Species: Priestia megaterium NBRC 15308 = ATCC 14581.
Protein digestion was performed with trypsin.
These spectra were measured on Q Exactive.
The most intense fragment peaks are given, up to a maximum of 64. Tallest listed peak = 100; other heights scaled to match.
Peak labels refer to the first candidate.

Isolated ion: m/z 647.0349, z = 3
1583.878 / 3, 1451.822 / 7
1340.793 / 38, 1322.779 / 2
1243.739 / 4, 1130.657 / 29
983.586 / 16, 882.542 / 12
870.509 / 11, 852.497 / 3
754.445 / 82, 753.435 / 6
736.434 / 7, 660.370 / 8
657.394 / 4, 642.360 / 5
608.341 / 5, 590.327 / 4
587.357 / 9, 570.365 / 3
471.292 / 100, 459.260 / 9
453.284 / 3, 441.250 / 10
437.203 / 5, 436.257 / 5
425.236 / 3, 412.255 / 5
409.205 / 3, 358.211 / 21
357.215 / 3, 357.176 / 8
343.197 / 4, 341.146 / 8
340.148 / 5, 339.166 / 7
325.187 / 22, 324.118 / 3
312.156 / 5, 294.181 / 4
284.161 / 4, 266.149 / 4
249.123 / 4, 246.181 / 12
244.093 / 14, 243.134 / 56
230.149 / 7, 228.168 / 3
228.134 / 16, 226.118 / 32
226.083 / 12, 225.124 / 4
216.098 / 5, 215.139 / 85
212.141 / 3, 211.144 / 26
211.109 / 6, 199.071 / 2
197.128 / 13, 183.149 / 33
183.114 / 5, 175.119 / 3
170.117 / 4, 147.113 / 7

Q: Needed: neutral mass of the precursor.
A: From (m/z − 1.00728) × 3 we get 1938.083 Da.

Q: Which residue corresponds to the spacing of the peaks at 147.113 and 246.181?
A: Taking the difference yields 99.068, in agreement with valine (V), residue mass 99.068.

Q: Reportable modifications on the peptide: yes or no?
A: The answer is no.

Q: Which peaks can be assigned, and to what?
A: 147.113 y1 | 183.149 int(PI-CO) | 197.128 int(VP) | 211.144 int(PI) | 212.141 int(TK-H2O) | 215.139 a2 | 216.098 int(NE-CO) | 225.124 b2-H2O | 226.083 int(NE-H2O) | 226.118 int(PQ) | 228.134 int(IN) | 230.149 int(TK) | 243.134 b2 | 244.093 int(NE) | 246.181 y2 | 249.123 int(FT) | 266.149 int(PSV-H2O) | 284.161 int(PSV) | 325.187 int(VPQ) | 339.166 int(EIN-H2O) | 341.146 int(NEP) | 357.176 int(EIN) | 357.215 y3-NH3 | 358.211 int(PIF) | 412.255 int(KPSV) | 453.284 y4-H2O | 459.260 int(PIFT) | 471.292 y4 | 570.365 y5 | 587.357 int(PIFTK) | 608.341 int(PSVPQV) | 657.394 y6 | 736.434 y7-H2O | 754.445 y7 | 882.542 y8 | 983.586 y9 | 1130.657 y10 | 1243.739 y11 | 1322.779 y12-H2O | 1340.793 y12 | 1451.822 y13-H2O | 1583.878 y14

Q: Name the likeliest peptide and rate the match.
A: IEINEPIFTKPSVPQVK
Match probability: 99%